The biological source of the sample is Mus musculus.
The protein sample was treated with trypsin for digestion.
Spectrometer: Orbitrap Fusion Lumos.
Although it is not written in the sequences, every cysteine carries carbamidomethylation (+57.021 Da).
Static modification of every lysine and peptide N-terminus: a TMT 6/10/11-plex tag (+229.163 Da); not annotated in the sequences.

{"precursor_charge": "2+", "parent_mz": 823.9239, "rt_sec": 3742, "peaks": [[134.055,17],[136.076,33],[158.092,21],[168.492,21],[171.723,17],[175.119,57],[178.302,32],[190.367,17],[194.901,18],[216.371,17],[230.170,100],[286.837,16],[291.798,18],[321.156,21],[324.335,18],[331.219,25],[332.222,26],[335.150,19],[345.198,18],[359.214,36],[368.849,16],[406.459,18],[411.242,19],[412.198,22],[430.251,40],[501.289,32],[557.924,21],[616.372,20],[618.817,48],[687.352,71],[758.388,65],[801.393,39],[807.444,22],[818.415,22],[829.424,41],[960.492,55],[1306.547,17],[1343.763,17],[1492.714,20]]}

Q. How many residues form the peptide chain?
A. Peptide length = 15 residues.

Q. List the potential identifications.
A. EAAADAAPGPSASFR (prob. 0.99)

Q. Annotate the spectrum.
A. y1-NH3+ (158.092), y1+ (175.119), tag ion (230.170), a1+ (331.219), b1+ (359.214), b2+ (430.251), b3+ (501.289), b5+ (687.352), b6+ (758.388), y8-NH3+ (801.393), y8+ (818.415), b7+ (829.424), y10+ (960.492)

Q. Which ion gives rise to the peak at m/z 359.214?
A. That's b1+ at m/z 359.214, in other words the first residue (E), charge 1+.

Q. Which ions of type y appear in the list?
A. y1, y8 and y10.

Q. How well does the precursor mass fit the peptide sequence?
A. Calc. m/z 823.9204, error +4.2 ppm.

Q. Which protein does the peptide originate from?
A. General transcription factor 3C polypeptide 4 (Gtf3c4, Q8BMQ2), residues 30 to 44.